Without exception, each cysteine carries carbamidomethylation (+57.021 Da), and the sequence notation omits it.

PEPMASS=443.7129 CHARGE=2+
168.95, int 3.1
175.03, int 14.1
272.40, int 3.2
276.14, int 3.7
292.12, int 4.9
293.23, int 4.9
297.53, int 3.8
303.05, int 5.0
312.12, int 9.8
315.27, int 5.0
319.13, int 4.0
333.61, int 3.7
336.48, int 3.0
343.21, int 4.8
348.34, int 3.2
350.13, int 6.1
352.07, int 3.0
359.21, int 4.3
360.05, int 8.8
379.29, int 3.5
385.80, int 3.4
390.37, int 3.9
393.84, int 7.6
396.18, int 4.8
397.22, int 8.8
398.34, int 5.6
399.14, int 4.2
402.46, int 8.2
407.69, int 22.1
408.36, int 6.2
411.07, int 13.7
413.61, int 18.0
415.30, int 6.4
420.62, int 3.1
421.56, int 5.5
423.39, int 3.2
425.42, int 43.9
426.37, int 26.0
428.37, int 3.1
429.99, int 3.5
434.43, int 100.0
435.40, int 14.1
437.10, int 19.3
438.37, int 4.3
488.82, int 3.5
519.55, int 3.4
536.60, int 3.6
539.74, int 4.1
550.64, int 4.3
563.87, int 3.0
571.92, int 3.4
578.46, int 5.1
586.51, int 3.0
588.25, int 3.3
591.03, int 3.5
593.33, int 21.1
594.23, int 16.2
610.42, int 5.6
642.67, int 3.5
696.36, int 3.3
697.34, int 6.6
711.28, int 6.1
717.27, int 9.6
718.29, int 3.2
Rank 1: M(ox)QEGLHR
Confidence: 85%
Modifications: oxidation on M1 | Chemical formula: C35H59N13O12S | Mass error: -1.6 ppm | Intensity explained: 35% | Observed mass: 885.411 Da | Order not fixed by the main ion series: M1-Q2, E3-G4
Interpreted peaks:
precursor-H2O++	434.43
y3	425.42
y5-H2O	593.33
y1	175.03
y2	312.12
b2	276.14

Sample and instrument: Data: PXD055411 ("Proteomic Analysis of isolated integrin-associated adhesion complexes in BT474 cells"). organism=Homo sapiens. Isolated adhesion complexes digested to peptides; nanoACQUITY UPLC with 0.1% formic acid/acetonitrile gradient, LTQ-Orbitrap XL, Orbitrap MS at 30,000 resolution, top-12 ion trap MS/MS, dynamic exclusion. Sample conditions: strain: BT474; material: isolated integrin-associated adhesion complexes. Low-resolution MS/MS; allow 0.5 m/z on fragment masses.